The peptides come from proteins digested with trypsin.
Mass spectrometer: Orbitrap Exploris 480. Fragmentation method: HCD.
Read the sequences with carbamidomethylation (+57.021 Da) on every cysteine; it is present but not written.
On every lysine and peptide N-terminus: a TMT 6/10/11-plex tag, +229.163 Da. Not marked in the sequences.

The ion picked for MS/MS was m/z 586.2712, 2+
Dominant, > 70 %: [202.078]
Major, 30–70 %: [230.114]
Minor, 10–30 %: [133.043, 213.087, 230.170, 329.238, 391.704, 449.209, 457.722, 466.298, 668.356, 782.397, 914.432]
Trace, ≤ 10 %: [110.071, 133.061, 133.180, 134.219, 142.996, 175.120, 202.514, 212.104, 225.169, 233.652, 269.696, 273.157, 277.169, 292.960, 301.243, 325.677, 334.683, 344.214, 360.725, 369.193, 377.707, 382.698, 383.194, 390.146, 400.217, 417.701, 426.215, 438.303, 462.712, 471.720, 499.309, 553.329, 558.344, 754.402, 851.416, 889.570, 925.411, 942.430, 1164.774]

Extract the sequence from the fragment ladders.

The precursor has m/z 586.2712 and charge 2+, which gives a neutral mass of 1170.528 Da.

The y ions, taken from the C-terminus, build up from water plus a proton (19.018):
y1 133.061: +114.043 = N
y2 230.114: +97.053 = P
y3 390.146: +160.032 = C(+57.02)
Mass difference, last y ion to MH+: 781.39 = a stretch of undetermined residues

The b ladder begins at 1.007 (a proton) and is read from the N-terminus:
b1 329.238: +328.231 = V with the terminal +229.16
b2 466.298: +137.060 = H
b3 553.329: +87.031 = S
b4 668.356: +115.027 = D
b5 782.397: +114.041 = N
b6 942.430: +160.033 = C(+57.02)
Whole peptide (MH+, less water) minus the last b ion: 211.09 = a gap, perhaps N + P

Matched peptide: VHSDNCPN. Calculated mass: 1170.529 Da.

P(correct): 0.99
Labelled peaks: 230.11 = y2, 782.40 = b5, 391.70 = b5²⁺, 914.43 = a6, 466.30 = b2, 668.36 = b4, 329.24 = b1, 230.17 = intact tag, 133.04 = imm C(cam), 213.09 = y2-NH3, 942.43 = b6, 471.72 = b6²⁺, 334.68 = b4²⁺, 383.19 = b5-NH3²⁺, 553.33 = b3, 133.06 = y1, 301.24 = a1, 390.15 = y3, 382.70 = b5-H2O²⁺, 438.30 = a2, 754.40 = a5, 925.41 = b6-NH3, 110.07 = imm H, 212.10 = y2-H2O, 462.71 = b6-H2O²⁺, 325.68 = b4-H2O²⁺